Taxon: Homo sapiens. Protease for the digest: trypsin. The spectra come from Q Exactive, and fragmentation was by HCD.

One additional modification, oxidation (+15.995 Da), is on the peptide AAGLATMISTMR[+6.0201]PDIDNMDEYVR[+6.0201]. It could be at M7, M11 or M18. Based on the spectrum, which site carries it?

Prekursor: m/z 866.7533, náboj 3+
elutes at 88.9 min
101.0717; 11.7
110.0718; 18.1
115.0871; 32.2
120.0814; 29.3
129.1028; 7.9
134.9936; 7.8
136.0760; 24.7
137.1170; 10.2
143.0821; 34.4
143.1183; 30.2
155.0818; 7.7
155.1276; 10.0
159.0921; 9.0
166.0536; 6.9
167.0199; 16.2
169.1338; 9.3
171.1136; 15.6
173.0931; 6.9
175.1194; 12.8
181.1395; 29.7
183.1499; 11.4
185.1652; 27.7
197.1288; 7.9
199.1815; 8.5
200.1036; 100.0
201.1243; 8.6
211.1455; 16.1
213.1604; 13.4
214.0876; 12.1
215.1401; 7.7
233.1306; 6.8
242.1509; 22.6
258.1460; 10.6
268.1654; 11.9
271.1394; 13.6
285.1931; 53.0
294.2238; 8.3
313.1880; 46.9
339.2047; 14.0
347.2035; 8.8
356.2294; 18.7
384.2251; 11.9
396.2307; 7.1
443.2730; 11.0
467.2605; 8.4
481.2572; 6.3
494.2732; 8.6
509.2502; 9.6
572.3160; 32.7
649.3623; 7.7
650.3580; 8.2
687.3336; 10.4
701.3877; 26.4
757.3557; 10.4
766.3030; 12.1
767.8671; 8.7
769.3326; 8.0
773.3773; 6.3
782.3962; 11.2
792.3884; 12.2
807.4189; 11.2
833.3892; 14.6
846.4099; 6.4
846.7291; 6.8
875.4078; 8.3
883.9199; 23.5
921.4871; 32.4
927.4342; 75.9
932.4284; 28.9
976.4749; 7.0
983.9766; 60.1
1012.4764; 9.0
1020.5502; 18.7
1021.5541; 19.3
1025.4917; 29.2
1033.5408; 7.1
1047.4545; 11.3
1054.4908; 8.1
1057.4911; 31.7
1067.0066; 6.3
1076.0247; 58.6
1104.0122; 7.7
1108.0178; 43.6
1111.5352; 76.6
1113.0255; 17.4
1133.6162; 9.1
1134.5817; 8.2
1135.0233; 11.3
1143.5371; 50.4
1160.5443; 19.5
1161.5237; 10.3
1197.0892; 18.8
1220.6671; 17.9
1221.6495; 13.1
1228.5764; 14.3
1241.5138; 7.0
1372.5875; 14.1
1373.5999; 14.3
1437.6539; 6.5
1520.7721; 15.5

Compatible with y_14^2 at 883.9199, y_15^2 at 927.4342 and y_16^2 at 983.9766: M7. Not compatible: M11. When tested against y_15^2 at 927.4342, y_7 at 932.4284 and y_16^2 at 983.9766, the placement at M7 holds and the placement at M18 does not. Modification site M7, peptide AAGLATM[+15.9949]ISTMR[+6.0201]PDIDNMDEYVR[+6.0201].

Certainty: very strong, 99%
Assignments: a_2 = 115.0871, Imm-Y = 136.0760, b_2 = 143.0821, internal GL-28 = 143.1183, internal AT-18 = 155.0818, internal GL = 171.1136, internal AT = 173.0931, y_1 = 181.1395, b_3 = 200.1036, internal IS = 201.1243, internal AGL = 242.1509, a_4 = 285.1931, b_4 = 313.1880, a_5 = 356.2294, b_5 = 384.2251, y_3 = 443.2730, b_6-18 = 467.2605, y_4 = 572.3160, y_12^2 = 767.8671, y_13^2 = 833.3892, y_14-17^2 = 875.4078, y_14^2 = 883.9199, y_15^2 = 927.4342, y_7 = 932.4284, y_16^2 = 983.9766, y_17-64^2 = 1025.4917, y_8 = 1047.4545, y_17^2 = 1057.4911, y_18-64^2 = 1076.0247, y_18^2 = 1108.0178, y_19-64^2 = 1111.5352, y_19-17^2 = 1135.0233, y_19^2 = 1143.5371, y_9 = 1160.5443